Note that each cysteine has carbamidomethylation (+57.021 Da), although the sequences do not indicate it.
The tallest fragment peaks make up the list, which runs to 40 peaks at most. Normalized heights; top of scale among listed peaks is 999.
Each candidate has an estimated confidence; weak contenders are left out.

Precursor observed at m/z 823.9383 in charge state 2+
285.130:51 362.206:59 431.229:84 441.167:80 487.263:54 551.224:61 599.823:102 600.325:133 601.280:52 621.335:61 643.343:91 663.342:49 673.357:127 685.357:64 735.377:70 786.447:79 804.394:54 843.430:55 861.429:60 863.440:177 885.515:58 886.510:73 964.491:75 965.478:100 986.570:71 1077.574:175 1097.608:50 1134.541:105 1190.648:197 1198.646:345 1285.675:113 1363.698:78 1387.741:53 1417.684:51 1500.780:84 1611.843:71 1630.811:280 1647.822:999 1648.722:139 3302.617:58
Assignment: FITSPDTVLSVGSAPR [strong, 90%]
Modified residues: none | Elemental formula: C73H119N19O24 | Theoretical neutral mass: 1645.8675 Da | Error: -3.3 ppm | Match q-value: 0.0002 | From protein: Tectonic-2 (Tctn2, Q2MV57)
Peak assignments:
285.130 51 unknown
362.206 59 b3
431.229 84 b4-18
441.167 80 unknown
487.263 54 y5
551.224 61 unknown
599.823 102 y12^2
600.325 133 y12^2 M+1
601.280 52 unknown
621.335 61 unknown
643.343 91 y13^2
663.342 49 unknown
673.357 127 y7
685.357 64 y14-17^2
735.377 70 unknown
786.447 79 y8
804.394 54 unknown
843.430 55 b8-18
861.429 60 b8
863.440 177 unknown
885.515 58 y9
886.510 73 unknown
964.491 75 unknown
965.478 100 unknown
986.570 71 y10
1077.574 175 unknown
1097.608 50 unknown
1134.541 105 unknown
1190.648 197 unknown
1198.646 345 y12
1285.675 113 y13
1363.698 78 unknown
1387.741 53 unknown
1417.684 51 unknown
1500.780 84 unknown
1611.843 71 unknown
1630.811 280 unknown
1647.822 999 unknown
1648.722 139 unknown
3302.617 58 unknown

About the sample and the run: Sample from Mus musculus. Recorded for this sample: material: sperm; genotype: wild type; extract: urea lysate, trypsin digest. Peptides were produced with trypsin as the protease. Data acquired on timsTOF Pro.